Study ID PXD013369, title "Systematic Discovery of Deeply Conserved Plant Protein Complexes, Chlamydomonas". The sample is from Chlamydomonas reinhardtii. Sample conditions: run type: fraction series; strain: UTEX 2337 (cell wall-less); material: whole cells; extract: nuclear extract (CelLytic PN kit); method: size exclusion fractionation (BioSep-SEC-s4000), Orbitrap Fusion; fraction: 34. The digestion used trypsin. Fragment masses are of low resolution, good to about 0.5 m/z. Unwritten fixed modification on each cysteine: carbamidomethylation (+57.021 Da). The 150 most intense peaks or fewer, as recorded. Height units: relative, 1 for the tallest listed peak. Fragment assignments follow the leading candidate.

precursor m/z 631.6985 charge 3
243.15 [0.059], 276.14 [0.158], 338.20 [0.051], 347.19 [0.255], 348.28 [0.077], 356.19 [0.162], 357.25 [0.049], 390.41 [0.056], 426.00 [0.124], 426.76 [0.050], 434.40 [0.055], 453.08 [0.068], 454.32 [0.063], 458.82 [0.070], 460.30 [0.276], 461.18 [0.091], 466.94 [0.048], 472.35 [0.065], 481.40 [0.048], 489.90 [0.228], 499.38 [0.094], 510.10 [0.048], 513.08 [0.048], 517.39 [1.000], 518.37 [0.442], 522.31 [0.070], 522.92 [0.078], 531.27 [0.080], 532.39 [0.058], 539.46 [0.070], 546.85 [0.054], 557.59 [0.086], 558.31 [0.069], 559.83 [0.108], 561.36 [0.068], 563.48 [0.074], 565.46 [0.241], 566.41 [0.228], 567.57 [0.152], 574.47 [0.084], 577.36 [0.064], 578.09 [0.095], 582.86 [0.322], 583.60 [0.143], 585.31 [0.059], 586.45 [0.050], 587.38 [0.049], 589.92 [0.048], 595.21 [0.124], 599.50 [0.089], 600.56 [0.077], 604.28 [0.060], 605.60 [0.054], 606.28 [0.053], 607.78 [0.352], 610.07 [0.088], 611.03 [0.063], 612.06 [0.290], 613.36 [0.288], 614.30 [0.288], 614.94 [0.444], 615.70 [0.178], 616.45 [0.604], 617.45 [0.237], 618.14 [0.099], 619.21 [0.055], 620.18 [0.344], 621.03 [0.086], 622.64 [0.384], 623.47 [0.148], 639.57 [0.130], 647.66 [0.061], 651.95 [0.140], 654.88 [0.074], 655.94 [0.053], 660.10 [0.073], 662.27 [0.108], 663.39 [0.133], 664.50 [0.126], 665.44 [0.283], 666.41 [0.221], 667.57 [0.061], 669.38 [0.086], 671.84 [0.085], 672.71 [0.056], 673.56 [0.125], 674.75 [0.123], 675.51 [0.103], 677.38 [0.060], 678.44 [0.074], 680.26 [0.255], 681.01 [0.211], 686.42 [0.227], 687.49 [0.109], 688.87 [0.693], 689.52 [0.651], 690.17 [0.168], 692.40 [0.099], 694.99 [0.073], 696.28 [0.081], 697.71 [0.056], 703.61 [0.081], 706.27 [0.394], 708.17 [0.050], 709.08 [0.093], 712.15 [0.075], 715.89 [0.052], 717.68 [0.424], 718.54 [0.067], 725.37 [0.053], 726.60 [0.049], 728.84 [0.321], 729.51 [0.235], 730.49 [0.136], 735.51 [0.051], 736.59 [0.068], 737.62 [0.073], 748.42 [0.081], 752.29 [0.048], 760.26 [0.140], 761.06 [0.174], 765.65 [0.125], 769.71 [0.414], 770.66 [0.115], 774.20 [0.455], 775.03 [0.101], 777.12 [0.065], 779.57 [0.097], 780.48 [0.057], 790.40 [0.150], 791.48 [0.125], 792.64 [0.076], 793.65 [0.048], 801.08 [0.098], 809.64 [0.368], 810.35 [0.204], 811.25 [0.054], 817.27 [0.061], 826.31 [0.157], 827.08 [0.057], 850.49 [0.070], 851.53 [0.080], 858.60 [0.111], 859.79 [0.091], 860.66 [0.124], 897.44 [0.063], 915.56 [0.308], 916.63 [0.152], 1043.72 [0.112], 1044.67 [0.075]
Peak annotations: b2+ = 243.15 | y2+ = 276.14 | b3-H2O+ = 338.20 | y3+ = 347.19 | b3+ = 356.19 | b3+ iso1 = 357.25 | b8++ = 426.00 | y4+ = 460.30 | y4+ iso1 = 461.18 | b9++ = 489.90 | y5+ = 517.39 | y10++ = 522.31 | b11++ = 582.86 | y12++ = 614.94 | y6+ = 616.45 | y6+ iso1 = 617.45 | b12++ = 639.57 | b6+ = 665.44 | b13++ = 688.87 | b14++ = 717.68 | y7+ = 729.51 | y7+ iso1 = 730.49 | y15++ = 769.71 | b15++ = 774.20 | b7+ = 779.57 | b7+ iso1 = 780.48 | b16++ = 809.64 | b8+ = 850.49 | y8+ = 858.60 | y9+ = 915.56 | y9+ iso1 = 916.63
Peptide call: NKLPLVNAQGELVGLATR
Confidence in the match: 99%
Could also be: -
Formula: C83H145N25O25
Theoretical neutral mass: 1892.0843 Da
Error: -5.6 ppm
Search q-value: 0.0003
Source protein: Inosine-5'-monophosphate dehydrogenase (CHLRE_14g614300v5, A8JAP7)
Protein positions: 198-215
Protein's organism: Chlamydomonas reinhardtii
Residues the ladder does not order: N1-K2, P4-V6, T17-R18